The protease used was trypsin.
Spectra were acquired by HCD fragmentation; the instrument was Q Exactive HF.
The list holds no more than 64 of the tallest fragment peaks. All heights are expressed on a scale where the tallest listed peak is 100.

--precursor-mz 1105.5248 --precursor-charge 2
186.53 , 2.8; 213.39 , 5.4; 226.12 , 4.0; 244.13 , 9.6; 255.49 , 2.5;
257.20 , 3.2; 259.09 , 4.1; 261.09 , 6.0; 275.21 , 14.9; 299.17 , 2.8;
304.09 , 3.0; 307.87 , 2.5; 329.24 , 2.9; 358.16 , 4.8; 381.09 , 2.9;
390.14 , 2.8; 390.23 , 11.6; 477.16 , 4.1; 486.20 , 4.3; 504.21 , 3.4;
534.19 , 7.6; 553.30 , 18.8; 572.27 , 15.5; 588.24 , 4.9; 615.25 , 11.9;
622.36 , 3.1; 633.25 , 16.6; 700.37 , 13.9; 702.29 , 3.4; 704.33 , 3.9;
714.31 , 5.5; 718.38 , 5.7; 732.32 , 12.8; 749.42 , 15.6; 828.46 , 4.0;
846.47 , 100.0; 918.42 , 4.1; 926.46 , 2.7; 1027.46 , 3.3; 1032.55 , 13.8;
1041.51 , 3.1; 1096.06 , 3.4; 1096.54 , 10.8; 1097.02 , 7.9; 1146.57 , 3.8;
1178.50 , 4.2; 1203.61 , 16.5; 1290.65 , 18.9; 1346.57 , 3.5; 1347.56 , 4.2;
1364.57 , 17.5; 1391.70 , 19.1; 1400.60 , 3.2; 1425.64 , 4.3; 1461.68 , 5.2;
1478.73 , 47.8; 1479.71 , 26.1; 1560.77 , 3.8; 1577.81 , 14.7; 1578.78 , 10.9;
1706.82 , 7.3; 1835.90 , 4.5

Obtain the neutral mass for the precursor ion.
That works out to 2209.035 Da: (m/z − 1.00728) × 2.

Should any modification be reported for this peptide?
The answer is no.

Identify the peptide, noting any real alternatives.
VGSMEEVSTSGNWPPVYDKK
Conf.: 99%

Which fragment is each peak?
y7 (846.47) | y13 (1478.73) | y12 (1391.70) | y11 (1290.65) | y4 (553.30) | b13 (1364.57) | b6 (633.25) | y10 (1203.61) | y6 (749.42) | PPVYD internal (572.27) | y2 (275.21) | y14 (1577.81) | y8 (1032.55) | b7 (732.32) | b6-18 (615.25) | y3 (390.23) | precursor-18^2+ (1096.54) | b3 (244.13) | precursor-17^2+ (1097.02) | y15 (1706.82) | ME internal (261.09) | b7-18 (714.31) | y13-17 (1461.68) | EEV internal (358.16) | y16 (1835.90) | b5-18 (486.20) | b12 (1178.50) | b13-17 (1347.56) | SMEE internal (477.16) | EE internal (259.09) | y7-18 (828.46) | b3-18 (226.12) | a7 (704.33) | y9 (1146.57) | y14-17 (1560.77) | b13-18 (1346.57) | b5 (504.21) | y18^2+ (1027.46) | y2-18 (257.20) | MEE internal (390.14)

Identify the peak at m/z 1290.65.
The peak at m/z 1290.65 is assigned to y11, which represents the last 11 residues (SGNWPPVYDKK), charge 1+.

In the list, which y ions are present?
y2, y3, y4, y6, y7, y8, y9, y10, y11, y12, y13, y14, y15, y16 and y18.